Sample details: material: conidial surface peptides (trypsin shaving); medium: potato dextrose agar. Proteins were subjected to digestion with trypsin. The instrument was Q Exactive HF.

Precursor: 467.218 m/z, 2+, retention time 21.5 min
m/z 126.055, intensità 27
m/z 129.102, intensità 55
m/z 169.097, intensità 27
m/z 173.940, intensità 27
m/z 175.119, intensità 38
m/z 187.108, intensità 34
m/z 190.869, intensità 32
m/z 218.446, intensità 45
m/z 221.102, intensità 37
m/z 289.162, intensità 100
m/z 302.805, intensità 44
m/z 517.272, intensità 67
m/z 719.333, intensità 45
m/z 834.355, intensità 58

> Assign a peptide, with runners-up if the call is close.
- VDSDLDNR | 0.99

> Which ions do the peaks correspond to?
175.119 y1 | 187.108 a2 | 289.162 y2 | 517.272 y4 | 719.333 y6 | 834.355 y7